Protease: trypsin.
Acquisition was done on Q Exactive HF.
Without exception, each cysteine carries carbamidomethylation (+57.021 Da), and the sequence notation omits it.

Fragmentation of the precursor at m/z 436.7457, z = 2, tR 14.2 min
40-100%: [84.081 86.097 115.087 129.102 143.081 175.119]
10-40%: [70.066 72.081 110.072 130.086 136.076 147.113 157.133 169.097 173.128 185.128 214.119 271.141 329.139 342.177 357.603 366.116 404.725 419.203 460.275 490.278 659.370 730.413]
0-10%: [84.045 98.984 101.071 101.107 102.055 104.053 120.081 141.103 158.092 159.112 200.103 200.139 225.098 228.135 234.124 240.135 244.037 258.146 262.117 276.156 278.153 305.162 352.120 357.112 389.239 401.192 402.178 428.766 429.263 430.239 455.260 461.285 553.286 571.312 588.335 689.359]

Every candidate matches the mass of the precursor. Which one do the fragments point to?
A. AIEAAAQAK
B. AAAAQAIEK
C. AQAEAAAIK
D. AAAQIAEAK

Choice B, AAAAQAIEK. b and y ions matched in the spectrum: 2 for A, 9 for B, 3 for C and 7 for D.

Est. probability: 0.99
What each peak is: 147.113 -> y1+; 276.156 -> y2+; 389.239 -> y3+; 460.275 -> y4+; 588.335 -> y5+; 659.370 -> y6+; 730.413 -> y7+; 143.081 -> b2+; 214.119 -> b3+; 129.102 -> y1-H2O+; 130.086 -> y1-NH3+; 258.146 -> y2-H2O+; 571.312 -> y5-NH3+; 115.087 -> a2+; 157.133 -> int(AI-CO); 185.128 -> int(AI); 200.103 -> int(AQ); 271.141 -> int(AAQ); 342.177 -> int(AAAQ); 84.045 -> imm E-H2O; 84.081 -> imm K-NH3; 86.097 -> imm L/I; 101.071 -> imm Q; 101.107 -> imm K; 102.055 -> imm E